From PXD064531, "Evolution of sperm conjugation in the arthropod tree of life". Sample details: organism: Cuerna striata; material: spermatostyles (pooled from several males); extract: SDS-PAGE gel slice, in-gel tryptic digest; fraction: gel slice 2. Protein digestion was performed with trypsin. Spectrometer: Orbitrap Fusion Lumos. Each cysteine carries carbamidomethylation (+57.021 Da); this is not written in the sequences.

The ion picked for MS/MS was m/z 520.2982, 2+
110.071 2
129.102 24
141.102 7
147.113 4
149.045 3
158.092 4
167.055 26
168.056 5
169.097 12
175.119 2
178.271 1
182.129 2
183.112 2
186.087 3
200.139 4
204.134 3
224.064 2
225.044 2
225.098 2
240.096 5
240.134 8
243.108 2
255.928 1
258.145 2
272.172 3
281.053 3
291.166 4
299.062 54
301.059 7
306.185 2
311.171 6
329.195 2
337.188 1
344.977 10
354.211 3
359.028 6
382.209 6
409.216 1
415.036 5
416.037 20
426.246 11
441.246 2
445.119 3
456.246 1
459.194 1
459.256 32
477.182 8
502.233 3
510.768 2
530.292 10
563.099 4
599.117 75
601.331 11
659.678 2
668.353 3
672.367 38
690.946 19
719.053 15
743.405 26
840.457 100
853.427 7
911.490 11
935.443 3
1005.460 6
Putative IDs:
  KAPAAAAPASGK: 0.99
Mods: none; Molecular formula: C45H78N14O14; Monoisotopic mass: 1038.5822 Da; Mass error: -0.3 ppm; Share of listed intensity explained: 45%; Bond coverage: 10 of 11
Ions assigned: y1-18 at 129.10; y1 at 147.11; b2-18 at 182.13; b2-17 at 183.11; b2 at 200.14; y2 at 204.13; int APA at 240.13; y3 at 291.17; int APAA at 311.17; int PAAAA at 382.21; y5-18 at 441.25; y11(2+) at 456.25; y5 at 459.26; y6 at 530.29; y7 at 601.33; y8 at 672.37; y9 at 743.41; y10 at 840.46; y11 at 911.49